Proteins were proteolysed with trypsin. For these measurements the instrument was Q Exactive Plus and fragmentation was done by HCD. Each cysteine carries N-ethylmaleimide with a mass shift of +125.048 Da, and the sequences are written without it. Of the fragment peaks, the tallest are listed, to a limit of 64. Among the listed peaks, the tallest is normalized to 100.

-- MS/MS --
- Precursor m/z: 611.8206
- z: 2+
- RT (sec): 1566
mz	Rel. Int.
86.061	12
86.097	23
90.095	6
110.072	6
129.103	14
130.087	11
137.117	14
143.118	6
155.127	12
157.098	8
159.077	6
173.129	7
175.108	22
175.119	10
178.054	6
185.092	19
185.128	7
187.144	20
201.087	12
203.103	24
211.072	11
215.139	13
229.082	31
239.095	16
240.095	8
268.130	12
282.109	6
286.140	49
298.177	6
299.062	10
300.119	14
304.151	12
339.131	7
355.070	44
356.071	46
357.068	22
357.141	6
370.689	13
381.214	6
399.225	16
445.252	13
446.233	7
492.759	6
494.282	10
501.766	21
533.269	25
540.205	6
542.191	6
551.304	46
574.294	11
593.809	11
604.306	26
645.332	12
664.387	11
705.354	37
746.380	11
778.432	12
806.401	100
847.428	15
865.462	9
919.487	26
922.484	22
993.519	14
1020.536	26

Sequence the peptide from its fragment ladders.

From precursor m/z 611.8206 and charge 2+, the neutral mass comes to 1221.627 Da.

y ladder (C-terminus first), start = water + proton (19.018):
y1 175.119: +156.101 = R
y? 446.233: +271.114 = maybe D + R; order not shown
y? 533.269: +87.036 = S
y? 604.306: +71.037 = A
y? 705.354: +101.048 = T
y? 806.401: +101.047 = T
y? 919.487: +113.086 = L/I
y? 1020.536: +101.049 = T
From the last y ion up to MH+: 202.10 = a mass that would fit T + T

Reading the b ions from the N-terminus, with a proton (1.007) as the start:
b2 203.103: +202.096 = maybe A + M, or T + T; order not shown
b3 304.151: +101.048 = T

These steps get as far as [202.096]TLTTAS[271.114]R, leaving the gaps open. Any L could be I.

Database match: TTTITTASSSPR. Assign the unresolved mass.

202.096 Da is TT, whose residues add up to 202.095.
271.114 Da is SSP, whose residues add up to 271.117.
Whole peptide: calculated 1221.620 Da, measured 1221.627.

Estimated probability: 99%
Fragment ions: 806.40 -> y8 | 286.14 -> b3-H2O | 705.35 -> y7 | 1020.54 -> y10 | 604.31 -> y6 | 919.49 -> y9 | 533.27 -> y5 | 203.10 -> b2 | 86.10 -> immonium L/I | 175.11 -> a2 | 501.77 -> y10-H2O^2 | 187.14 -> int TI-CO | 185.09 -> b2-H2O | 399.23 -> b4-H2O | 215.14 -> int TI | 304.15 -> b3 | 175.12 -> y1 | 446.23 -> y4 | 159.08 -> int AS